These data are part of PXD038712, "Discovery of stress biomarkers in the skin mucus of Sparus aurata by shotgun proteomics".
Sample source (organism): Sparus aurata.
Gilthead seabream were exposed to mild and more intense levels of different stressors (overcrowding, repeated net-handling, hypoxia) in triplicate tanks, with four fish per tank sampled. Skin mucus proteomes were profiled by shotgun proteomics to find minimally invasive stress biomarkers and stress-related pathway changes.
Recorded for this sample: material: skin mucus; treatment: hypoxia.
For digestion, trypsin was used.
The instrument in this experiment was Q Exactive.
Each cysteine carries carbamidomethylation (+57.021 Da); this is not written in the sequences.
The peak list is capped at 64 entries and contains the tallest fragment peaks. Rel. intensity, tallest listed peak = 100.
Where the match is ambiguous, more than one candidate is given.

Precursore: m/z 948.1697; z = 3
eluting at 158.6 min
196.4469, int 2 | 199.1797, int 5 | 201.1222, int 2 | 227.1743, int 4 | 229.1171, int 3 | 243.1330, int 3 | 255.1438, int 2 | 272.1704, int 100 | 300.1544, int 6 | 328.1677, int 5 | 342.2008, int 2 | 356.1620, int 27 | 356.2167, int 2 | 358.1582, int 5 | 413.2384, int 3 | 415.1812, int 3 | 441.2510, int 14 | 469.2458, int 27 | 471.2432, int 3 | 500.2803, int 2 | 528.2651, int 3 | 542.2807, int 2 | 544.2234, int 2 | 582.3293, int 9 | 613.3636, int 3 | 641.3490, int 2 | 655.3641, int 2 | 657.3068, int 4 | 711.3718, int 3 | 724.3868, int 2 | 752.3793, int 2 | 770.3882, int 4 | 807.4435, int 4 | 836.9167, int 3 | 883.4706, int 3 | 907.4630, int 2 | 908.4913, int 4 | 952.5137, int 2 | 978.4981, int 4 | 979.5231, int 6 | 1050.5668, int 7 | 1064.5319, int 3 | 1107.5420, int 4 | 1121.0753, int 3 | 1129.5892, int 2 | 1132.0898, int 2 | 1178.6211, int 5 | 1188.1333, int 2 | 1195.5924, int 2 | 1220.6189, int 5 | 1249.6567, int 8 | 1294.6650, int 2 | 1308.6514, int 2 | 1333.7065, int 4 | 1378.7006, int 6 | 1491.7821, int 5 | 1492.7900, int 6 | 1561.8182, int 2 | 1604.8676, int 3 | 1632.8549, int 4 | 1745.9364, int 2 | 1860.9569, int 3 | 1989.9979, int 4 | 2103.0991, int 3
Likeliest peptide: (pyro)-QMLLLEDIADLLLEAQAATGHIIDPR
ID confidence: 99%
Molecular formula: C126H208N32O40S
Precursor error: -2.6 ppm
Protein: Desmoplakin b (LOC115591463, A0A671W225)
Protein positions: 1770-1795
Species: Sparus aurata
Neutral mass: 2841.487 Da
Residues the ladder does not order: Q1-L3, D7-I8, A9-L11, G20-H21, I23-D24, P25-R26
Fragment matches:
- internal-LL-CO, 199.1797
- internal-DI-CO, 201.1222
- internal-LL, 227.1743
- internal-DI, 229.1171
- internal-LE, 243.1330
- y2-NH3, 255.1438
- y2, 272.1704
- internal-DIA, 300.1544
- a3, 328.1677
- internal-DLL, 342.2008
- b3, 356.1620
- internal-LLE, 356.2167
- internal-LED, 358.1582
- internal-IADL, 413.2384
- internal-DIAD, 415.1812
- a4, 441.2510
- b4, 469.2458
- internal-LLED, 471.2432
- y4, 500.2803
- b5, 582.3293
- y5, 613.3636
- b6, 711.3718
- y7, 807.4435
- y8, 908.4913
- y18++, 952.5137
- y9, 979.5231
- y10, 1050.5668
- b10-H2O, 1107.5420
- y11, 1178.6211
- b11-H2O, 1220.6189
- y12, 1249.6567
- b12-H2O, 1333.7065
- y13, 1378.7006
- y14, 1491.7821
- y14 13C, 1492.7900
- y15, 1604.8676